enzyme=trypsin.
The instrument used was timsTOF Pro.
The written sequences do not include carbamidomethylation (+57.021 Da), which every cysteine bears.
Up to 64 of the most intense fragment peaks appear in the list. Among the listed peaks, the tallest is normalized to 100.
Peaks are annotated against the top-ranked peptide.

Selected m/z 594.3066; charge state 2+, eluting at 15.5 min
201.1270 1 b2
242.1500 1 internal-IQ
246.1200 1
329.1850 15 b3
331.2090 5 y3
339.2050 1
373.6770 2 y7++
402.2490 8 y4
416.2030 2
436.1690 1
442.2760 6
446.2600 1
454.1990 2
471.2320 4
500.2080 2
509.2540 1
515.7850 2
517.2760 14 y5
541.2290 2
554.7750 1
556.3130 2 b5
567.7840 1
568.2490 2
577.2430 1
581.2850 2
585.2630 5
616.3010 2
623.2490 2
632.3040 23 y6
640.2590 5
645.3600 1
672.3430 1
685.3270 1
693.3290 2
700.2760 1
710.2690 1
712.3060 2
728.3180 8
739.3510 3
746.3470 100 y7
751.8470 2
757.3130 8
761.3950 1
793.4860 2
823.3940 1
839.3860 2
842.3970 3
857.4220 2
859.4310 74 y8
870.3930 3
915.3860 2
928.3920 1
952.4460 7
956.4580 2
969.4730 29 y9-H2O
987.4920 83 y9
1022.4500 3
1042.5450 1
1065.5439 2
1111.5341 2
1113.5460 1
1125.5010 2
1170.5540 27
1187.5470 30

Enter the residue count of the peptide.
11 residues in total.

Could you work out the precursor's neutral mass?
Result 1186.599 Da; calc: (m/z − 1.00728) × 2.

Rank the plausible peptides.
SIQINDDAVGR, 0.99

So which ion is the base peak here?
At m/z 746.3470 the ion is y7, which denotes the last 7 residues (NDDAVGR), charge 1+.